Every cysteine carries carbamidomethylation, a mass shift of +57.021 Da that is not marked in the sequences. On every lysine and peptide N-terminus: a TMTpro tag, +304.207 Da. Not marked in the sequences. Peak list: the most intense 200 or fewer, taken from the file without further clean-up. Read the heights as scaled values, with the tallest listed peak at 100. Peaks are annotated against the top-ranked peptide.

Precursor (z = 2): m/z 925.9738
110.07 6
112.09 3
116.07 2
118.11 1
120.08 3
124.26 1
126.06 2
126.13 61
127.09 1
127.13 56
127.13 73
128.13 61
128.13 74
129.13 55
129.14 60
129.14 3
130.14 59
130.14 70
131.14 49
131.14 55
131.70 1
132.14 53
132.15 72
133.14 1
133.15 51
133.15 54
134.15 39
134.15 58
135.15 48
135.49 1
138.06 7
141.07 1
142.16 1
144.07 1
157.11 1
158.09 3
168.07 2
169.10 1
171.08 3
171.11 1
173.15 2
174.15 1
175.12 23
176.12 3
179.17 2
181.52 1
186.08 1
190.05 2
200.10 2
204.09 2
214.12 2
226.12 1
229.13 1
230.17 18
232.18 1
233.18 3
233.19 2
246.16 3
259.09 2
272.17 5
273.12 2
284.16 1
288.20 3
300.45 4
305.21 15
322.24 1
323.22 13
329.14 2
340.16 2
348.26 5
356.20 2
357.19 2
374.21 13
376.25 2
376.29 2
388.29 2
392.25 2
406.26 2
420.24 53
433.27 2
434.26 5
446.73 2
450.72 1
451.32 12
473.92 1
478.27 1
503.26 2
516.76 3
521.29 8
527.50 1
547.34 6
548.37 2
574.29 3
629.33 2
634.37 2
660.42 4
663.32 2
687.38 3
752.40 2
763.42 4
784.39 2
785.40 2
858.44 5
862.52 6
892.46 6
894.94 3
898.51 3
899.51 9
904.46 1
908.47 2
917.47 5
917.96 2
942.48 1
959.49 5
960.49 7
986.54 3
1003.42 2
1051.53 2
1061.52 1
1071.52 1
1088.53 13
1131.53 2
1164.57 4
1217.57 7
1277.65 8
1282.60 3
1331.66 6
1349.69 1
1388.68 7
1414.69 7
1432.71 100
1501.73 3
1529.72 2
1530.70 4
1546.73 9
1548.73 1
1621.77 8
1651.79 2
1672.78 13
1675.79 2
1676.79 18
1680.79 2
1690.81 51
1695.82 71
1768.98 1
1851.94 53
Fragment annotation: 112.09 [immonium R-NH3], 126.13 [reporter], 127.13 [reporter], 127.13 [reporter], 128.13 [reporter], 128.13 [reporter], 129.13 [reporter], 129.14 [reporter], 129.14 [reporter], 130.14 [reporter], 130.14 [reporter], 131.14 [reporter], 131.14 [reporter], 132.14 [reporter], 132.15 [reporter], 133.14 [reporter], 133.15 [reporter], 133.15 [reporter], 134.15 [reporter], 134.15 [reporter], 135.15 [reporter], 157.11 [y1-H2O], 158.09 [y1-NH3], 175.12 [y1], 176.12 [y1 isotope], 229.13 [y2-NH3], 246.16 [y2], 273.12 [int TGN], 305.21 [intact tag], 329.14 [int AEQ], 356.20 [y3-H2O], 357.19 [y3-NH3], 374.21 [y3], 392.25 [a1], 420.24 [b1], 503.26 [y4], 521.29 [b2], 574.29 [y5], 634.37 [b3], 687.38 [y6], 763.42 [b4], 784.39 [y7-NH3], 858.44 [y8], 892.46 [b5], 917.47 [p-NH3^2+], 959.49 [y9], 1088.53 [y10], 1164.57 [b8], 1217.57 [y11], 1277.65 [b9], 1331.66 [b10-NH3], 1414.69 [y13-NH3]
Interpretation: N(deam)TIEETGNLAEQAR
Est. probability: 99%
Not ruled out: none in contention
Modified residues: deamidation on N1 | Elemental formula: C70[13C]7H128N20[15N]2O30 | Theoretical neutral mass: 1849.9342 Da | Error: -0.6 ppm | Intensity explained: 69% | Backbone bonds with an ion: 12 of 13 | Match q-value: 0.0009 | Neutral mass: 1849.933 Da

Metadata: Sample organism: Homo sapiens. The digestion used trypsin. Instrument used: Q Exactive HF-X. Processing: isotope clusters collapsed and converted to charge 1; other peaks left as measured.